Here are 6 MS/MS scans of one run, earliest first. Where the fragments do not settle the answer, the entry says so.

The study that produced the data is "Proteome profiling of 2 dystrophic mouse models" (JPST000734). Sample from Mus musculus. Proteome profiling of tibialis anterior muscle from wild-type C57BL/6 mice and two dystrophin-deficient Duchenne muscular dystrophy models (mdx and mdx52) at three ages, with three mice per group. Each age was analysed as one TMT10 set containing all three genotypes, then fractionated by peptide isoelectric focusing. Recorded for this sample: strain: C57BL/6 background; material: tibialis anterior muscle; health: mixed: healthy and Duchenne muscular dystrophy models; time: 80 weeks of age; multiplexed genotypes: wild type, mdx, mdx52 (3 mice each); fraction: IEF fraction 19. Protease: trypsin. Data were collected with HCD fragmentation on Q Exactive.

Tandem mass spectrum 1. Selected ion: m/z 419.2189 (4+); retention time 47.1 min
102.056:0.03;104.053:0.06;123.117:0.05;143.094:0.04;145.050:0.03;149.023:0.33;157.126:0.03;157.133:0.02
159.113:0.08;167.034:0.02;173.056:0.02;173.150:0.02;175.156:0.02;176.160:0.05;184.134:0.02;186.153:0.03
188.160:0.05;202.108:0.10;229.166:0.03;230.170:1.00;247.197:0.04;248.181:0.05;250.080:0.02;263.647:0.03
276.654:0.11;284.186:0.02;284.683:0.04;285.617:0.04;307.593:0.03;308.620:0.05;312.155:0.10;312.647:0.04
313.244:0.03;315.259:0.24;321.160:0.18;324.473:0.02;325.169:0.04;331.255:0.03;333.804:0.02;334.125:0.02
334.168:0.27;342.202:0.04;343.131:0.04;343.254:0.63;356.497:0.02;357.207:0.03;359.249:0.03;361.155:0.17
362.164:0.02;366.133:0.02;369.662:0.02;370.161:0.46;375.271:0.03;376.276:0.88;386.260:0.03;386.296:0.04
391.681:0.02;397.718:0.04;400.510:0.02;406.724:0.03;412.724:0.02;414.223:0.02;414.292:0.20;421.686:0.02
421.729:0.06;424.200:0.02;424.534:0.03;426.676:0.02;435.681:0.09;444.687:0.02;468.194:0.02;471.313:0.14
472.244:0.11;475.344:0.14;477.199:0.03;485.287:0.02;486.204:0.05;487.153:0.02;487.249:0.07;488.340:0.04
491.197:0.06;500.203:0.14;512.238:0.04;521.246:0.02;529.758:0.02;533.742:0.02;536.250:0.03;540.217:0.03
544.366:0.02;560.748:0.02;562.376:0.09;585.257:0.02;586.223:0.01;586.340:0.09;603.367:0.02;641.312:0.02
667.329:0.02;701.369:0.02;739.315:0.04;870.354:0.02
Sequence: unidentified

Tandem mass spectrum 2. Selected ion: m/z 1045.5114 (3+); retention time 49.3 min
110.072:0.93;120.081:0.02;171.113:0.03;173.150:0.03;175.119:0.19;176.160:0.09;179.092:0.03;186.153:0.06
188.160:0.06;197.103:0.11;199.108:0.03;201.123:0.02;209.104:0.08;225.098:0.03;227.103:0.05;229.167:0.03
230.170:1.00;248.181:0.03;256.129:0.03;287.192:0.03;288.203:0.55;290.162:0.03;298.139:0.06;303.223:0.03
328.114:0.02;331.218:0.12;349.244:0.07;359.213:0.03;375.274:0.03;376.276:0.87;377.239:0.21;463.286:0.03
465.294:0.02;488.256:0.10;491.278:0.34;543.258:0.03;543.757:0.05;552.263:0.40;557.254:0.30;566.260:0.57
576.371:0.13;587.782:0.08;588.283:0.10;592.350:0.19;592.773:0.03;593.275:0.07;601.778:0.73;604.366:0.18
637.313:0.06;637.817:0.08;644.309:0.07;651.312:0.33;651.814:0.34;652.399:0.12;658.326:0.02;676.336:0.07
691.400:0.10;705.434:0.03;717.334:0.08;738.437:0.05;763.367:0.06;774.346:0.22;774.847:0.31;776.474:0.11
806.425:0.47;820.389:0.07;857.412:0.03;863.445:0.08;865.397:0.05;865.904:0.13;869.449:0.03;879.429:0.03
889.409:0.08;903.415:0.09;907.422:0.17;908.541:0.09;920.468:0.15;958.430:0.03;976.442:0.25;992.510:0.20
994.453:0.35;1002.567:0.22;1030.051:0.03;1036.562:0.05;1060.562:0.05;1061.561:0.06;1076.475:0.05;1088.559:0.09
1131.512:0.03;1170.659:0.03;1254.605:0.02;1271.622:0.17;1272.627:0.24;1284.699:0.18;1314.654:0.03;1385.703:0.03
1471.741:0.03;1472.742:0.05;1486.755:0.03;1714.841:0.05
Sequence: (+229.16)-EESTSGSSHAVMDISLPTGIGANEEDLR via the M+3 peak
Match confidence: almost certain
Lower-ranked matches: none
Matched peaks:
- 175.119: y1 +R
- 288.203: y2 +L
- 903.415: y8
- 1271.622: y12
- 1471.741: y14 +SL
- 359.213: b1 +(+229.16)-E
- 488.256: b2 +E
- 676.336: b4 +ST
- 763.367: b5 +S
- 820.389: b6 +G
- 907.422: b7 +S
- 994.453: b8 +S
- 1131.512: b9 +H
- 566.260: b9++
- 601.778: b10++ +A
- 651.312: b11++ +V
- 774.346: b13++ +MD
- 1254.605: y12-NH3
- 658.326: b4-H2O
- 889.409: b7-H2O
- 976.442: b8-H2O
- 557.254: b9-H2O++
- 592.773: b10-H2O++
- 865.397: b15-H2O++
- 331.218: a1
- 879.429: a7
- 171.113: int. AV
- 197.103: int. SH-CO
- 199.108: int. PT
- 201.123: int. IS
- 209.104: int. HA
- 225.098: int. SH
- 256.129: int. PTG
- 110.072: immonium H
- 230.170: intact tag
- 593.275: b10-H2O++ 13C
- 651.814: b11++ 13C
- 774.847: b13++ 13C
- 865.904: b15-H2O++ 13C
- 1272.627: y12 13C
- 1472.742: y14 13C

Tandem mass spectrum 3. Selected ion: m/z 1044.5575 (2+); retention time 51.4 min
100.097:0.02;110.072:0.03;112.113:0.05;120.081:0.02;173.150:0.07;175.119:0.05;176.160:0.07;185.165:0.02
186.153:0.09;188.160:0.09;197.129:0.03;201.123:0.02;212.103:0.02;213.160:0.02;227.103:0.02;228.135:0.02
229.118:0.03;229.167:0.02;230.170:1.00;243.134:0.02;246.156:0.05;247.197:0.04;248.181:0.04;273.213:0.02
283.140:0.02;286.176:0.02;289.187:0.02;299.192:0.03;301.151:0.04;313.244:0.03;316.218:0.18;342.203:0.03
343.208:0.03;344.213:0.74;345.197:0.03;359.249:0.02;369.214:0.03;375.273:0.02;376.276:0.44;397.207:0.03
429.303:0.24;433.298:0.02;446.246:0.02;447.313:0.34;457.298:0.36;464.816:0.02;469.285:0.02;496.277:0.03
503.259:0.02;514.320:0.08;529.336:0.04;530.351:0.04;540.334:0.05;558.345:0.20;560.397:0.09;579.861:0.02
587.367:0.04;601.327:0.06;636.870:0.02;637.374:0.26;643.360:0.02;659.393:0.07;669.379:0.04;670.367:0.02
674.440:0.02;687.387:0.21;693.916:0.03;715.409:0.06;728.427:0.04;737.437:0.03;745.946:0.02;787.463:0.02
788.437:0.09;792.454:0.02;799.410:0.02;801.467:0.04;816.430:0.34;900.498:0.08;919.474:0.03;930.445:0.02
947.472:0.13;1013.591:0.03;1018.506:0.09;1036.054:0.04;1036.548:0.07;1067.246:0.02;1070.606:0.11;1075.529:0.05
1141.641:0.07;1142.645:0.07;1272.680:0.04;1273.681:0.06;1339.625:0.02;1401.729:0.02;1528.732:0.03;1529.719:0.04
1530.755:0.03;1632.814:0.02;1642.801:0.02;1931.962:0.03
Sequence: (+229.16)-NLTEEMAGLD(-18.01)ENIAK(+229.16)
Match confidence: more likely than not
Lower-ranked matches: (+229.16)-NLTEEMAGLDE(-18.01)NIAK(+229.16) (less likely)
These differ only in where the modification sits.
Matched peaks, taking the likeliest candidate:
- 376.276: y1 +K(+229.16)
- 447.313: y2 +A
- 560.397: y3 +I
- 674.440: y4 +N
- 900.498: y6 +D(-18.01)E
- 1013.591: y7 +L
- 1070.606: y8 +G
- 1141.641: y9 +A
- 1272.680: y10 +M
- 1401.729: y11 +E
- 1530.755: y12 +E
- 344.213: b1 +(+229.16)-N
- 457.298: b2 +L
- 558.345: b3 +T
- 687.387: b4 +E
- 816.430: b5 +E
- 947.472: b6 +M
- 1018.506: b7 +A
- 1075.529: b8 +G
- 359.249: y1-NH3
- 540.334: b3-H2O
- 669.379: b4-H2O
- 670.367: b4-NH3
- 799.410: b5-NH3
- 930.445: b6-NH3
- 316.218: a1
- 429.303: a2
- 530.351: a3
- 659.393: a4
- 788.437: a5
- 919.474: a6
- 228.135: int. NI
- 230.170: intact tag
- 1142.645: y9 13C
- 1273.681: y10 13C

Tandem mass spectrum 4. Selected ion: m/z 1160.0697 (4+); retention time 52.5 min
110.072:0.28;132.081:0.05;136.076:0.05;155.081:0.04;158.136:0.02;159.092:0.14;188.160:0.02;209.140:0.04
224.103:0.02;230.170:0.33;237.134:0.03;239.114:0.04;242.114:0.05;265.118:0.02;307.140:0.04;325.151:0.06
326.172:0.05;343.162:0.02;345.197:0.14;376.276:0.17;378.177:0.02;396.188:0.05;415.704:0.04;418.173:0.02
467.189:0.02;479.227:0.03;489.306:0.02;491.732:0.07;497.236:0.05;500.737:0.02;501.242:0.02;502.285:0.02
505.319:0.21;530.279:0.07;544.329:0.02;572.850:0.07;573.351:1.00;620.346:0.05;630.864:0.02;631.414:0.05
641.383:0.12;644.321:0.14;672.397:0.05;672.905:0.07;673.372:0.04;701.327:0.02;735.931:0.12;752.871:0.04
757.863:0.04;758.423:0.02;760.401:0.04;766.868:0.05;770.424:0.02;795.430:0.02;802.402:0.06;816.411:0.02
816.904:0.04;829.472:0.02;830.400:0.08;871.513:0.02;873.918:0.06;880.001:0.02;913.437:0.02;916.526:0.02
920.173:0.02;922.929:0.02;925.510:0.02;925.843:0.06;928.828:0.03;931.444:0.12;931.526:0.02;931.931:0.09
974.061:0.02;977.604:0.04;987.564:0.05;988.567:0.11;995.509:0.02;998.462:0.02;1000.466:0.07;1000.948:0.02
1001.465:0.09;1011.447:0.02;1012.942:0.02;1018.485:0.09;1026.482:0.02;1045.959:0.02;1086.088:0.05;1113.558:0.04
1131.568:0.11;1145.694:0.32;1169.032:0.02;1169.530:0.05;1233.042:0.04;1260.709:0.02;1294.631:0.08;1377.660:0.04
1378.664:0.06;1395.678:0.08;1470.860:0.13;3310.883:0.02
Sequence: (+229.16)-DGQNWTSLYTHVDDC(+57.02)SLNEPGSTATWPLDPAK(+229.16)DEK(+229.16) via the M+2 peak
Match confidence: more likely than not
Lower-ranked matches: (+229.16)-DGQNWTSLYTHVDDC(+57.02)SLN(+0.98)EPGSTATWPLDPAK(+229.16)DEK(+229.16) via the M+1 peak (less likely)
Deamidation and a 13C precursor both add about 1 Da.
Matched peaks, taking the likeliest candidate:
- 376.276: y1 +K(+229.16)
- 505.319: y2 +E
- 620.346: y3 +D
- 977.604: y4 +K(+229.16)
- 489.306: y4++
- 1145.694: y6 +PA
- 573.351: y6++
- 630.864: y7++ +D
- 1470.860: y9 +PL
- 735.931: y9++
- 1086.088: y16++
- 345.197: b1 +(+229.16)-D
- 530.279: b3 +GQ
- 644.321: b4 +N
- 830.400: b5 +W
- 931.444: b6 +T
- 1018.485: b7 +S
- 1131.568: b8 +L
- 1294.631: b9 +Y
- 1395.678: b10 +T
- 766.868: b11++ +H
- 816.411: b12++ +V
- 873.918: b13++ +D
- 1011.447: b15++ +DC(+57.02)
- 1233.042: b19++
- 1377.660: b33+++
- 913.437: b6-H2O
- 1000.466: b7-H2O
- 1113.558: b8-H2O
- 757.863: b11-H2O++
- 1045.959: b16-H2O++
- 502.285: a3
- 802.402: a5
- 155.081: int. PG
- 209.140: int. HV-CO
- 224.103: int. PGS-H2O
- 237.134: int. HV
- 239.114: int. TH
- 242.114: int. PGS
- 265.118: int. YT
- 326.172: int. PLD
- 343.162: int. PGST
- 467.189: int. HVDD
- 501.242: int. YTHV
- 544.329: int. AK(+229.16)D
- 641.383: int. DPAK(+229.16)
- 673.372: int. AK(+229.16)DE
- 770.424: int. PAK(+229.16)DE
- 110.072: immonium H
- 136.076: immonium Y
- 159.092: immonium W
- 230.170: intact tag
- 1001.465: b7-H2O 13C

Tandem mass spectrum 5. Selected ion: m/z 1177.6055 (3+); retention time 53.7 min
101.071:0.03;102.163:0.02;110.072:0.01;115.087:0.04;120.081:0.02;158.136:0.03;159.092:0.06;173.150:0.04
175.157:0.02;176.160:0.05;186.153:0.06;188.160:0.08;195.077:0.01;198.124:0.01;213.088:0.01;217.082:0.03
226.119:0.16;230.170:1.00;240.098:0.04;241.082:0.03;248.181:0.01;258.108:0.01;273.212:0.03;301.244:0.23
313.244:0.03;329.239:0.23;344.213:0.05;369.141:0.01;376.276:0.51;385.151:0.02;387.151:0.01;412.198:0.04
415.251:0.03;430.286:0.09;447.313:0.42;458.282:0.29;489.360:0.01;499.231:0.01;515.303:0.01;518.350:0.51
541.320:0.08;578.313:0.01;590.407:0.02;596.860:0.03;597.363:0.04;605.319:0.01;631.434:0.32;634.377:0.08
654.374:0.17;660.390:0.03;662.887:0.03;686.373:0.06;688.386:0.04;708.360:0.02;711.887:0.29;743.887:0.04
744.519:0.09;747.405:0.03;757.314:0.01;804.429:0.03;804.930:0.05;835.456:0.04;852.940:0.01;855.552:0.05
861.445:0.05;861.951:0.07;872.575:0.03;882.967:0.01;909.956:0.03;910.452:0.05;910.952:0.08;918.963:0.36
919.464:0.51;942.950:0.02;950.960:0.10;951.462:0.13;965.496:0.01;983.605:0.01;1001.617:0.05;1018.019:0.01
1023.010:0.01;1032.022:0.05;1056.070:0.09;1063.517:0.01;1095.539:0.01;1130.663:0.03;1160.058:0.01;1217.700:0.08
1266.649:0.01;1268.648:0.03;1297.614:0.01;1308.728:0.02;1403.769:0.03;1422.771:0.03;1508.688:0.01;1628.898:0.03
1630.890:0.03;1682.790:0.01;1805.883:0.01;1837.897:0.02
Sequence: (+229.16)-VEM(+15.99)FFK(+229.16)DDANNDPQWSEEQLIAAK(+229.16) via the M+2 peak
Match confidence: almost certain
Lower-ranked matches: none
Matched peaks:
- 376.276: y1 +K(+229.16)
- 447.313: y2 +A
- 518.350: y3 +A
- 631.434: y4 +I
- 744.519: y5 +L
- 872.575: y6 +Q
- 1001.617: y7 +E
- 1130.663: y8 +E
- 1217.700: y9 +S
- 1403.769: y10 +W
- 1628.898: y12 +PQ
- 329.239: b1 +(+229.16)-V
- 458.282: b2 +E
- 605.319: b3 +M(+15.99)
- 686.373: b7++
- 743.887: b8++ +D
- 950.960: b12++
- 1063.517: b14++ +PQ
- 855.552: y6-NH3
- 983.605: y7-H2O
- 541.320: b3-CH4SO
- 688.386: b4-CH4SO
- 835.456: b5-CH4SO
- 1422.771: b8-CH4SO
- 301.244: a1
- 430.286: a2
- 198.124: int. PQ-CO
- 213.088: int. DP
- 217.082: int. SE
- 226.119: int. PQ
- 240.098: int. EQ-H2O
- 258.108: int. EQ
- 369.141: int. EEQ-H2O
- 387.151: int. EEQ
- 412.198: int. PQW
- 499.231: int. PQWS
- 757.314: int. PQWSEE
- 101.071: immonium Q
- 120.081: immonium F
- 159.092: immonium W
- 230.170: intact tag
- 951.462: b12++ 13C

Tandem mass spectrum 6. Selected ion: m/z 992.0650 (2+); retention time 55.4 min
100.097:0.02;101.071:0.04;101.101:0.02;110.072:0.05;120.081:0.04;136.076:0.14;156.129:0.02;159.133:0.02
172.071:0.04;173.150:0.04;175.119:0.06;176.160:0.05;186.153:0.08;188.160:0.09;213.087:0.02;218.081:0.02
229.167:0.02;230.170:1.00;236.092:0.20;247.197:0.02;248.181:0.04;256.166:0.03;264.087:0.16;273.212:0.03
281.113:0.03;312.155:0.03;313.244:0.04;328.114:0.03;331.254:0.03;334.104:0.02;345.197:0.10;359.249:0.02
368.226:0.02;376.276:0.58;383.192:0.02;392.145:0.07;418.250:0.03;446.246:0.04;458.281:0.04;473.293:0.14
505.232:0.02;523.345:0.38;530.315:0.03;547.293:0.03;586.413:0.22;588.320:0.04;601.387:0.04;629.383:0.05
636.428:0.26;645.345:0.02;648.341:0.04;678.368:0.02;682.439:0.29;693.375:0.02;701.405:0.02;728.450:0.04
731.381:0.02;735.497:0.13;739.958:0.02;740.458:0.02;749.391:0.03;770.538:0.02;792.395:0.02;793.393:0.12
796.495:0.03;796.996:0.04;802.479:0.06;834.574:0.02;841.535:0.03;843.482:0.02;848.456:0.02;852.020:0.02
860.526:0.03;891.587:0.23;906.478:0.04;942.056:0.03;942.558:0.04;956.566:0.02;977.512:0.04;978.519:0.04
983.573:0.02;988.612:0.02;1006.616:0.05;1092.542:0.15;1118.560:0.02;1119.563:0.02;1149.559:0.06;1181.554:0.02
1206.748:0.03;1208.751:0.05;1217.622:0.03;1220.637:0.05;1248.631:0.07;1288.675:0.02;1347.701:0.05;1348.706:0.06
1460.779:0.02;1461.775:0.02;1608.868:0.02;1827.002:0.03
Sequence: (+229.16)-YQLDK(+100.02)DGVVLFK(+229.16)
Match confidence: highly likely
Lower-ranked matches: none
Error: +1.2 ppm
Matched peaks:
- 376.276: y1 +K(+229.16)
- 523.345: y2 +F
- 636.428: y3 +L
- 735.497: y4 +V
- 891.587: y6 +GV
- 1006.616: y7 +D
- 977.512: b5
- 1092.542: b6 +D
- 1149.559: b7 +G
- 1248.631: b8 +V
- 1347.701: b9 +V
- 1460.779: b10 +L
- 359.249: y1-NH3
- 988.612: y7-H2O
- 1220.637: a8
- 256.166: int. GVV
- 101.071: immonium Q
- 120.081: immonium F
- 136.076: immonium Y
- 230.170: intact tag
- 978.519: b5 13C
- 1348.706: b9 13C
- 1461.775: b10 13C